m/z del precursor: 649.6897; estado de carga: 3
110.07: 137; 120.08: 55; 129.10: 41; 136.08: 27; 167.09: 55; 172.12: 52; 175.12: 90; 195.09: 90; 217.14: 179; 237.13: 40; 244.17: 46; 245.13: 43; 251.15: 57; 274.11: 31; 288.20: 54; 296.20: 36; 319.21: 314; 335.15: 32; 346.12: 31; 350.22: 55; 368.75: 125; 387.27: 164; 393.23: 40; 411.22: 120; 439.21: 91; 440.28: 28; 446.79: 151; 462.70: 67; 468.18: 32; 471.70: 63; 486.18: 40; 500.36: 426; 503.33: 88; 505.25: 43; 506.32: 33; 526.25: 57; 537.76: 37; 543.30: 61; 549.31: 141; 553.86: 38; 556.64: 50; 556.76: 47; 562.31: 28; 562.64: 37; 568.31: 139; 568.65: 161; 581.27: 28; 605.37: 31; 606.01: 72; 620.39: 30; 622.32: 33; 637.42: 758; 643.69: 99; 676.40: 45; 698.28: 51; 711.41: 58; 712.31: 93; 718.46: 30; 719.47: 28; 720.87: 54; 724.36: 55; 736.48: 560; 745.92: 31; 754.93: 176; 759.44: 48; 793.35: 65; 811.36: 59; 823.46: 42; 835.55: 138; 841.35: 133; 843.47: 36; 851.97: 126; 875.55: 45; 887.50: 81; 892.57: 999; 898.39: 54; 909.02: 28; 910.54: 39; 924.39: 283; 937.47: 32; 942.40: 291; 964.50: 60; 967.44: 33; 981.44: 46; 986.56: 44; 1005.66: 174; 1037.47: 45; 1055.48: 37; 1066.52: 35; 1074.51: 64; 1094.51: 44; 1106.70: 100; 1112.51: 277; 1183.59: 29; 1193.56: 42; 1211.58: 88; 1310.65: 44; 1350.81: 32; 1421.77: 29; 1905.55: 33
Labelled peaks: 175.12 y1 | 288.20 y2 | 387.27 y3 | 500.36 y4 | 637.42 y5 | 319.21 y5++ | 736.48 y6 | 368.75 y6++ | 835.55 y7 | 892.57 y8 | 446.79 y8++ | 1005.66 y9 | 503.33 y9++ | 1106.70 y10 | 553.86 y10++ | 711.41 y13++ | 754.93 y14++ | 823.46 y15++ | 549.31 y15+++ | 851.97 y16++ | 568.31 y16+++ | 606.01 y17+++ | 245.13 b2 | 439.21 b4 | 526.25 b5 | 712.31 b7 | 841.35 b8 | 942.40 b9 | 471.70 b9++ | 1055.48 b10 | 1112.51 b11 | 556.76 b11++ | 1211.58 b12 | 1310.65 b13 | 724.36 b14++ | 620.39 y5-NH3 | 875.55 y8-NH3 | 745.92 y14-H2O++ | 924.39 b9-H2O | 462.70 b9-H2O++ | 1037.47 b10-H2O | 1193.56 b12-H2O | 217.14 a2 | 411.22 a4 | 643.69 p-H2O+++ | 167.09 GH-CO internal | 195.09 GH internal | 251.15 HL internal | 346.12 DET internal | 350.22 VHL internal | 393.23 GVVH internal | 110.07 imm H | 568.65 y16+++ isotope
Peptide: MLGHSADETIGVVHLVLR 0.99
Modifications: none
Molecular formula: C85H143N25O25S
Precursor mass error: +3.3 ppm
Cleavages seen: 16 of 17
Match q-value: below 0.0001
Protein: E3 ubiquitin-protein ligase RNF213 (RNF213, Q63HN8)
Position in protein: 4630-4647
Neutral mass: 1946.047 Da
Residues the ladder does not order: A6-D7

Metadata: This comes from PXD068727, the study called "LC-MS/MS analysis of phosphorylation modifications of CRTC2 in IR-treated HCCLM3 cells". This sample is of Homo sapiens origin. Experimental condition: strain: HCCLM3; material: cells; treatment: ionizing irradiation; extract: CRTC2 pull-down, tryptic digest. Proteins were proteolysed with trypsin. Data were collected with HCD fragmentation on Orbitrap Eclipse.